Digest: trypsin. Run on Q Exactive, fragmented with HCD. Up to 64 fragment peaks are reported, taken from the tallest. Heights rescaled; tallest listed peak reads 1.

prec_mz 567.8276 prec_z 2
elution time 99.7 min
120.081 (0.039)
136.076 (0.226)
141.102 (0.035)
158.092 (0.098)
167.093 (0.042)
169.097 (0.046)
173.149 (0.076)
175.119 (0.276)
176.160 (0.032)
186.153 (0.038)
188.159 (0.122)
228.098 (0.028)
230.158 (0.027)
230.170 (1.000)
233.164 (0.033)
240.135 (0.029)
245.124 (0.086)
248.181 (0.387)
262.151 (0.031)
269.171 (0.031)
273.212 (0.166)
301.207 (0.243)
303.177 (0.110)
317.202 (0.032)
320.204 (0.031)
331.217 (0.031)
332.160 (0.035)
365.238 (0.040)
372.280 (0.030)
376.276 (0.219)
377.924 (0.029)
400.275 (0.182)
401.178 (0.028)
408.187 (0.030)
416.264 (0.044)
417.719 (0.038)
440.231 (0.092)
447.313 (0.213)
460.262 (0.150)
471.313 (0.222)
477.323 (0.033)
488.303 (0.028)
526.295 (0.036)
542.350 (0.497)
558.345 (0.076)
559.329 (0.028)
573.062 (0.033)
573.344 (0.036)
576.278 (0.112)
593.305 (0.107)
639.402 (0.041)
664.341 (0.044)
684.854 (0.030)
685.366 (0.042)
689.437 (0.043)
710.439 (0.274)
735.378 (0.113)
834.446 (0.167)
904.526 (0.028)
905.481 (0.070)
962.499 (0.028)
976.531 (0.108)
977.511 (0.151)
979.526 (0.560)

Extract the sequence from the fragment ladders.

A neutral mass of 1133.641 Da follows from the precursor at m/z 567.8276 with charge 2+.

y series | from C-terminus | start H2O + H+ (19.018):
y1 175.119: +156.101 = R
y2 262.151: +87.032 = S
y? 593.305: +331.154 = unidentified residues
y? 664.341: +71.036 = A
y? 735.378: +71.037 = A
y? 834.446: +99.068 = V
Last y ion to MH+: 300.20 = A with the terminal +229.16

b ions in order from the N-terminus, measured from a proton (1.007):
b1 301.207: +300.200 = A with the terminal +229.16
b2 400.275: +99.068 = V
b3 471.313: +71.038 = A
b4 542.350: +71.037 = A
b5 639.402: +97.052 = P
b6 710.439: +71.037 = A
Subtract the last b ion from the whole peptide (MH+, less water): 406.20 = unidentified residues

From b 710.439, y 262.151 and the neutral mass: 163.07 = Y

[TMT6plex]-AVAAPAYSR, calculated mass 1133.640 Da, is the peptide that was matched.

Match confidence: 0.99
Marked peaks:
136.08 Y immonium
141.10 internal-AP-CO
158.09 y1-NH3
169.10 internal-AP
175.12 y1
230.17 tag ion
240.14 internal-AAP
245.12 y2-NH3
262.15 y2
273.21 a1
301.21 b1
332.16 internal-PAY
372.28 a2
400.28 b2
408.19 y3-NH3
471.31 b3
542.35 b4
576.28 y5-NH3
593.31 y5
639.40 b5
664.34 y6
710.44 b6
735.38 y7
834.45 y8